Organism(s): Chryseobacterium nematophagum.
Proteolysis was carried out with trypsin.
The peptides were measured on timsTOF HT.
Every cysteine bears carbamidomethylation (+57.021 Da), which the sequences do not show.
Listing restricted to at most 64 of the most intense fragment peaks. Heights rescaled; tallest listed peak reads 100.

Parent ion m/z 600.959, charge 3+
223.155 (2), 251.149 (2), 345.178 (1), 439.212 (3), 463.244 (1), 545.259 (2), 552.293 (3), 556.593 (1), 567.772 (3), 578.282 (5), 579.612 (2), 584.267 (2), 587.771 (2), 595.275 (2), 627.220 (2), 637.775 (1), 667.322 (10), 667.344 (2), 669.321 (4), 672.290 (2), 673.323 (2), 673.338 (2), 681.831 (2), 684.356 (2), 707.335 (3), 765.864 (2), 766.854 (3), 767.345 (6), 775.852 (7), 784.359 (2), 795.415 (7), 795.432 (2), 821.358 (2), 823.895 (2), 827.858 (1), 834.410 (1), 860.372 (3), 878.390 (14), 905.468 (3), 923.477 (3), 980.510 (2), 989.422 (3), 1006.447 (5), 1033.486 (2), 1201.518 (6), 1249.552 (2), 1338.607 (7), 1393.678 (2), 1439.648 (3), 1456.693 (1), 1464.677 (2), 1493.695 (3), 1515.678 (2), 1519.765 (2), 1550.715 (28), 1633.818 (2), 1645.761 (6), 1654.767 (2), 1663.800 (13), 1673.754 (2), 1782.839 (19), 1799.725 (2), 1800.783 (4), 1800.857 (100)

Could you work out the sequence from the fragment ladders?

The precursor ion (m/z 600.959, charge 3+) has a neutral mass of 1799.855 Da.

y series read C-terminus first; origin at water plus a proton (19.018):
y(n) 463.244: +444.226 = a stretch that the mass alone does not identify
y(n) 578.282: +115.038 = D
y(n) 821.358: +243.076 = maybe D + Q, or E + N; order not shown
y(n) 878.390: +57.032 = G
y(n) 1006.447: +128.057 = Q
y(n) 1249.552: +243.105 = maybe D + K, or D + Q, or E + N, or G + W; order not shown
y(n) 1493.695: +244.143 = maybe L/I + M; order not shown
y(n) 1550.715: +57.020 = G
y(n) 1663.800: +113.085 = L/I
Spacing between the final y ion and MH+: 137.06 = H

b series, read from the N-terminus, starting from a proton (1.007):
b2 251.149: +250.142 = maybe H + L/I; order not shown
b4 439.212: +188.063 = maybe G + M, or S + T; order not shown
b5 552.293: +113.081 = L/I
b6 667.322: +115.029 = D
b7 795.415: +128.093 = K
b8 923.477: +128.062 = Q
b9 980.510: +57.033 = G
b(n) 1338.607: +358.097 = a stretch that the mass alone does not identify
b(n) 1439.648: +101.041 = T
Between the last b ion and the whole peptide (MH+ - H2O): 343.20 = a stretch that the mass alone does not identify

Joining the ladders at b 439.212 and y 1493.695: 131.04 = M

The steps fix HLGMLDKQG<243.076>DT<343.20>, where a mass stands for residues that they leave open. Mass does not tell L from I, so L stands for either.

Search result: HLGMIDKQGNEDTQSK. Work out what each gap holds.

NE accounts for the 243.076 gap (calc. 243.086).
QSK accounts for the 343.20 gap (calc. 343.186).
The whole peptide comes to 1799.847 Da, against 1799.855 measured.

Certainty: confident
Peak identities:
y4 463.244
y5 578.282
y7 821.358
y8 878.390
y9 1006.447
y10++ 567.772
y11 1249.552
y12++ 681.831
y13 1493.695
y14 1550.715
y14++ 775.852
y15 1663.800
b2 251.149
b4 439.212
b5 552.293
b6 667.322
b7 795.415
b8 923.477
b9 980.510
b12 1338.607
b13 1439.648
b14++ 784.359
b15 1654.767
y3-NH3 345.178
y8-H2O 860.372
y9-NH3 989.422
y12-NH3++ 673.323
y14-H2O++ 766.854
y14-NH3++ 767.345
y15-H2O 1645.761
y15-NH3++ 823.895
b8-H2O 905.468
a2 223.155
parent-NH3+++ 595.275
parent 1800.857